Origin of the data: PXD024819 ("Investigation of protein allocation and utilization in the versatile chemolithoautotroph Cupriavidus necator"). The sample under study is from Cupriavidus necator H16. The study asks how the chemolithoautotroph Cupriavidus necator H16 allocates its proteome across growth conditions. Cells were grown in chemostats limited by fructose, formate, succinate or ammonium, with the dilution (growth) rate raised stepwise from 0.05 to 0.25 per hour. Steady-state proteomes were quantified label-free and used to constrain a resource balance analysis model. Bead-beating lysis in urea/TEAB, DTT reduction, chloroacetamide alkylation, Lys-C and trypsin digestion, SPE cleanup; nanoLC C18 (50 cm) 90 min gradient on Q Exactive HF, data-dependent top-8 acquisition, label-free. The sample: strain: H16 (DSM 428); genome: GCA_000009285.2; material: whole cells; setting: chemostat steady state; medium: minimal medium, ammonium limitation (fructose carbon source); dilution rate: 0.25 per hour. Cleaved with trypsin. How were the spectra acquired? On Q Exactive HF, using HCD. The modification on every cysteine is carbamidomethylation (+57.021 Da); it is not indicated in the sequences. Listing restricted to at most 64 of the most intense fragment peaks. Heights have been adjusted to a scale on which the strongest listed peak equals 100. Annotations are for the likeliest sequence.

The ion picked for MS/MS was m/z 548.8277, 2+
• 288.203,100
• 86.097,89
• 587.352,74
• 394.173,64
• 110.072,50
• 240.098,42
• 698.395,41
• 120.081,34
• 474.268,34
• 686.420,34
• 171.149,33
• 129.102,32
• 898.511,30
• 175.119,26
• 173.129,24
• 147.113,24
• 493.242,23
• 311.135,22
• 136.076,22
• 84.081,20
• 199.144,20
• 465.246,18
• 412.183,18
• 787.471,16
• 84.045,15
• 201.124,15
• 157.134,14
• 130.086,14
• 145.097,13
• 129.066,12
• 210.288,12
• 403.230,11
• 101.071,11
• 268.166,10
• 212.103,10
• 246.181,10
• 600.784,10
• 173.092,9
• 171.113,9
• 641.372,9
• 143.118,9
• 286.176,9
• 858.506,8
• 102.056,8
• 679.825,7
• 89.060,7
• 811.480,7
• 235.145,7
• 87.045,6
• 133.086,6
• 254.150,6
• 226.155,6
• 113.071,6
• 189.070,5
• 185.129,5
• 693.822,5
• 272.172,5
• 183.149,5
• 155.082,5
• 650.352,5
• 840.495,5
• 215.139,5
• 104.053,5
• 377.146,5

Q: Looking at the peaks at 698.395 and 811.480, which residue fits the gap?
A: A gap of 113.085 fits leucine or isoleucine (L/I), residue mass 113.084.

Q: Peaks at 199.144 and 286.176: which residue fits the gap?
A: Between the peaks lies a gap of 87.032, matching serine (S), for which the residue mass is 87.032.

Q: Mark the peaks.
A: imm. L/I 86.097 | a2 171.149 | y1 175.119 | b2 199.144 | b3-H2O 268.166 | y2 272.172 | b3 286.176 | y7 641.372 | y8 698.395 | y9 811.480 | y10 898.511

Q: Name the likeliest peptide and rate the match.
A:
  VVSLGGGGVVPR 99%

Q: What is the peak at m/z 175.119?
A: m/z 175.119 corresponds to y1, i.e. the last residue (R), charge 1+.